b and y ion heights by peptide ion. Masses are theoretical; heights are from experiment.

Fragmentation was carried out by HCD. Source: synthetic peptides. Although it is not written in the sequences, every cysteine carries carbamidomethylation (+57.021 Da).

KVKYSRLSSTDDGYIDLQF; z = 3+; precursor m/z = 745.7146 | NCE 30
166.0863(31) [y_1]; 228.1707(3) [b_2]; 294.1448(20) [y_2]; 633.3461(6) [b_11^2]; 690.8595(8) [b_12^2]
719.3702(41) [b_13^2]; 800.9019(81) [b_14^2]; 857.4440(25) [b_15^2]; 914.9574(100) [b_16^2]; 971.4995(32) [b_17^2]
1035.5287(8) [b_18^2]

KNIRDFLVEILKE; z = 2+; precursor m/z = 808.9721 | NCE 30
148.0604(53) [y_1]; 276.1554(72) [y_2]; 389.2395(23) [y_3]; 444.2585(9) [b_7^2]; 502.3235(10) [y_4]
558.3140(81) [b_9^2]; 614.8561(100) [b_10^2]; 631.3611(12) [y_10^2]; 631.3661(12) [y_5]; 671.3981(56) [b_11^2]
735.4456(39) [b_12^2]; 887.5098(12) [b_7]; 986.5782(15) [b_8]; 1115.6207(51) [b_9]; 1228.7048(44) [b_10]
1341.7889(46) [b_11]

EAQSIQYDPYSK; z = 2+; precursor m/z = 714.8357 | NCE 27
147.1128(20) [y_1]; 234.1448(17) [y_2]; 329.1456(17) [b_3]; 397.2082(14) [y_3]; 416.1776(13) [b_4]
494.2609(93) [y_4]; 507.2505(4) [y_8^2]; 529.2617(4) [b_5]; 609.2878(27) [y_5]; 614.7958(9) [y_10^2]
650.3144(9) [y_11^2]; 772.3512(59) [y_6]; 900.4098(100) [y_7]; 935.4105(8) [b_8]; 1013.4938(27) [y_8]
1100.5259(65) [y_9]; 1228.5845(13) [y_10]

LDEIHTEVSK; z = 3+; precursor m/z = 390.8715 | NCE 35
147.1128(83) [y_1]; 229.1183(23) [b_2]; 234.1448(97) [y_2]; 333.2133(32) [y_3]; 350.6848(100) [y_6^2]
358.1609(8) [b_3]; 407.2269(31) [y_7^2]; 462.2558(29) [y_4]; 471.7482(5) [y_8^2]; 529.2617(46) [y_9^2]
563.3035(94) [y_5]; 700.3624(86) [y_6]; 709.3515(5) [b_6]; 813.4465(19) [y_7]